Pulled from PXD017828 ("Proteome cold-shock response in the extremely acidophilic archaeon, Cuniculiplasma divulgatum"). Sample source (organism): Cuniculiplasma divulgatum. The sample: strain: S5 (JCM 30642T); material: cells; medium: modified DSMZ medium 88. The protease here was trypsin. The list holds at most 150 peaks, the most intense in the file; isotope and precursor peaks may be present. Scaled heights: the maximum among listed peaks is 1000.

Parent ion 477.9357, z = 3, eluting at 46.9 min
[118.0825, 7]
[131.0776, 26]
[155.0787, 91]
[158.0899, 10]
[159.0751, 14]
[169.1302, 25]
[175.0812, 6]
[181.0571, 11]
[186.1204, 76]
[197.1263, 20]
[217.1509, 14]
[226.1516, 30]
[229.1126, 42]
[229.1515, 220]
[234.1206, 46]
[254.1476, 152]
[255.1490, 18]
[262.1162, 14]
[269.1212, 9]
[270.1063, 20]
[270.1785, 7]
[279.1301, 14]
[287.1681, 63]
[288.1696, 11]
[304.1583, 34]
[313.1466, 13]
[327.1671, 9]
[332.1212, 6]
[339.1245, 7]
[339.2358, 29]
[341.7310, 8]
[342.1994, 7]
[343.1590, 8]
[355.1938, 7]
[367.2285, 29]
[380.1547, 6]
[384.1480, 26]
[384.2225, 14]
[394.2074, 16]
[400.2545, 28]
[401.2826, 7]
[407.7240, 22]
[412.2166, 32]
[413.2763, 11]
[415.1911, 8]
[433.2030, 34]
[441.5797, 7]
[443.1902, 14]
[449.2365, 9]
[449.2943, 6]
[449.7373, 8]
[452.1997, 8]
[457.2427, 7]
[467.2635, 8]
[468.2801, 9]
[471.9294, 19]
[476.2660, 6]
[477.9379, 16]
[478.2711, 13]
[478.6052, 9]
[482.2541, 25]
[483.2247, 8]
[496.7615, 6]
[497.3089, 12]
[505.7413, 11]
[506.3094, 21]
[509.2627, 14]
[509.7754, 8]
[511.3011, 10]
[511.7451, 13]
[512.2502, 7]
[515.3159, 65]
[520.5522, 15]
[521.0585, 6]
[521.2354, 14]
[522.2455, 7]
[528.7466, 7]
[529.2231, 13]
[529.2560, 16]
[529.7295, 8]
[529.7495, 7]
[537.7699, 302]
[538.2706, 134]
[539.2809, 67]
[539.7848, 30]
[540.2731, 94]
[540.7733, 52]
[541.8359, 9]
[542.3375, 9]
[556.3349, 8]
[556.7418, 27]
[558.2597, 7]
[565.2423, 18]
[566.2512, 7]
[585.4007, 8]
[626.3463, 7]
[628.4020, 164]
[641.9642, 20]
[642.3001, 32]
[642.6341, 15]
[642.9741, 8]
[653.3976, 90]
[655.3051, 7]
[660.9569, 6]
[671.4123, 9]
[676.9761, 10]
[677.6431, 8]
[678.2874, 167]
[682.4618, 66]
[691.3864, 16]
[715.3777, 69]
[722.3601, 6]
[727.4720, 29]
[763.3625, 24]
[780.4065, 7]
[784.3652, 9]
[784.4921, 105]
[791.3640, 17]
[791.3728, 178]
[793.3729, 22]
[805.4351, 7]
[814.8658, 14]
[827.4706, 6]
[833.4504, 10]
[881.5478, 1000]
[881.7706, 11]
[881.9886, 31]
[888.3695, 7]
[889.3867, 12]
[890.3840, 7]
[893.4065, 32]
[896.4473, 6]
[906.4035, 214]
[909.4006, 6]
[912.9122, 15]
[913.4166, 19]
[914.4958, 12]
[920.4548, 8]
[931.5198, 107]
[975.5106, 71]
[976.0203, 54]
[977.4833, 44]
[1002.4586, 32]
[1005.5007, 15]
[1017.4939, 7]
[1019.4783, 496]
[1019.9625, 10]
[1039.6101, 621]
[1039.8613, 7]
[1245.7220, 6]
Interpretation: EGYANSKPALIIR - toss-up, 60%; or another sequence or form - toss-up, 40%
Matched peaks:
| m/z | ion |
|---|---|
| 682.4618 | y6+ |
| 506.3094 | y9++ |
| 471.9294 | prec-H2O+++ |
| 477.9379 | prec+++ |
| 159.0751 | a2+ |
| 478.2711 | prec+++ iso1 |
| 497.3089 | y9-H2O++ |
| 158.0899 | y1-NH3+ |
| 542.3375 | y10++ iso1 |
| 541.8359 | y10++ |
| 478.6052 | prec+++ iso2 |
| 585.4007 | y5+ |
| 341.7310 | y6++ |
| 415.1911 | b8-H2O++ |
| 401.2826 | y3+ |
| 332.1212 | b3-H2O+ |
| 1245.7220 | y11+ |
| 449.2943 | y8++ |